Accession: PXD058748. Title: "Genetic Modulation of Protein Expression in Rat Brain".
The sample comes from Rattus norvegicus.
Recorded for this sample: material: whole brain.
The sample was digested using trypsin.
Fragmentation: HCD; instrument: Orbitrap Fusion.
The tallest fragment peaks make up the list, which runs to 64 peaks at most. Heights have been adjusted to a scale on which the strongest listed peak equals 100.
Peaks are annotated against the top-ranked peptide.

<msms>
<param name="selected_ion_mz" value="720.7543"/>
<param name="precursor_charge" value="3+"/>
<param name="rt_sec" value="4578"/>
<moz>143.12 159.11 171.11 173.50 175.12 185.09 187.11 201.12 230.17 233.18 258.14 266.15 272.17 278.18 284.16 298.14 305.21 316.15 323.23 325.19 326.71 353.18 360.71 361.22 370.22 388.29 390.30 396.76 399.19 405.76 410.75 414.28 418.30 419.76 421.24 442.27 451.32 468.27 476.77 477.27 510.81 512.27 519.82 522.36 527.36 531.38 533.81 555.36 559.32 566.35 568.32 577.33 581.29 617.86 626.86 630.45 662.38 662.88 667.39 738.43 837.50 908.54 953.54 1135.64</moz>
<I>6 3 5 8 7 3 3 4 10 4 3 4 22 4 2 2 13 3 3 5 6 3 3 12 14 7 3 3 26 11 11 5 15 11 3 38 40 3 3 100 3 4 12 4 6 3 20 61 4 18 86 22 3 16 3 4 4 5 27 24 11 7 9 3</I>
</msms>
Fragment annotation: 451.32 = y_1, 566.35 = y_2, 667.39 = y_3, 738.43 = y_4, 837.50 = y_5, 908.54 = y_6, 442.27 = b_1, 555.36 = b_2, 278.18 = b_2²⁺, 326.71 = b_3²⁺, 370.22 = b_4²⁺, 419.76 = b_5²⁺, 953.54 = b_6, 477.27 = b_6²⁺, 533.81 = b_7²⁺, 577.33 = b_8²⁺, 626.86 = b_9²⁺, 662.38 = b_10²⁺, 360.71 = y_4-H2O²⁺, 361.22 = b_4-H2O²⁺, 410.75 = b_5-H2O²⁺, 468.27 = b_6-H2O²⁺, 1135.64 = b_8-H2O, 568.32 = b_8-H2O²⁺, 617.86 = b_9-H2O²⁺, 414.28 = a_1, 527.36 = a_2, 143.12 = int VA-CO, 159.11 = int SV-CO, 171.11 = int VA, 185.09 = int PS, 187.11 = int SV, 201.12 = int IS, 258.14 = int SVA, 266.15 = int PSV-H2O, 284.16 = int PSV, 298.14 = int DIS-H2O, 316.15 = int DIS, 399.19 = int PSVD, 512.27 = int PSVDI, 305.21 = intact tag, 662.88 = b_10²⁺ isotope
Candidates: {"[TMTpro]-HLPSVDISVAVATDK[TMTpro]": "confident"}
Mods: a TMTpro tag on the N-terminus and a TMTpro tag on K15; Elemental formula: C84[13C]14H164N20[15N]4O29; Intensity explained: 82%; Bonds covered: 14 of 14; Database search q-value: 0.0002; Order not shown by the fragments: none